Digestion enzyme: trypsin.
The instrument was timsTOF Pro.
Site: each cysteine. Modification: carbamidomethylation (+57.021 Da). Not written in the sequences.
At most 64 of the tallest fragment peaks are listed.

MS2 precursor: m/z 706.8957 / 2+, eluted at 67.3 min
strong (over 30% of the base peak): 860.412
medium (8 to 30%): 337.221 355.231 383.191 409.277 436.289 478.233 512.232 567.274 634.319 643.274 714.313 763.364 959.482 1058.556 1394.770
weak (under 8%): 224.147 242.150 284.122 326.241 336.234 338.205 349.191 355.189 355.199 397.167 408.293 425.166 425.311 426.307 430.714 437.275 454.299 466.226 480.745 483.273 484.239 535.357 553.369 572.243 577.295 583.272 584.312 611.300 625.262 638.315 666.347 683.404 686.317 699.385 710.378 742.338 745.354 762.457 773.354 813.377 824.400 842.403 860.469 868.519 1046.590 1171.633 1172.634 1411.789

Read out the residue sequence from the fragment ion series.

The precursor, m/z 706.8957 with charge state 2+, has neutral mass 1411.777 Da.

From the C-terminus, the y series, with water plus one proton (19.018) as its origin:
y? 349.191: +330.173 = a gap that this step does not resolve
y? 478.233: +129.042 = E
y? 577.295: +99.062 = V
y? 634.319: +57.024 = G
y? 763.364: +129.045 = E
y? 860.412: +97.048 = P
y? 959.482: +99.070 = V
y? 1058.556: +99.074 = V
y? 1171.633: +113.077 = L/I
The gap from the last y ion to the whole peptide (MH+) is 241.15, which corresponds to tentatively L/I + Q, order unknown

b series read N-terminus first; origin at a proton (1.007):
b2 242.150: +241.143 = tentatively L/I + Q, order unknown
b3 355.231: +113.081 = L/I
b4 454.299: +99.068 = V
b5 553.369: +99.070 = V

These singly charged ions give only part of the sequence: <241.143>LVVPEGVE<330.173>. L = Leu or Ile.

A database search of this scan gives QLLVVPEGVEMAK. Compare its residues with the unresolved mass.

QL accounts for the 241.143 gap (calc. 241.143).
MAK accounts for the 330.173 gap (calc. 330.173).
Total: 1411.774 Da calculated, 1411.777 Da from the precursor.

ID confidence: 99%
Peak labels:
  242.150 b2
  284.122 internal-PEG
  326.241 internal-LLV
  337.221 b3-H2O
  338.205 b3-NH3
  349.191 y3
  355.231 b3
  383.191 internal-VPEG
  409.277 internal-LVVP
  425.311 internal-LLVV
  426.307 a4
  430.714 y8(2+)
  436.289 b4-H2O
  437.275 b4-NH3
  454.299 b4
  478.233 y4
  512.232 internal-PEGVE
  535.357 b5-H2O
  553.369 b5
  577.295 y5
  634.319 y6
  643.274 internal-PEGVEM
  745.354 y7-H2O
  763.364 y7
  842.403 y8-H2O
  860.412 y8
  959.482 y9
  1046.590 b10-H2O
  1058.556 y10
  1171.633 y11
  1172.634 y11 13C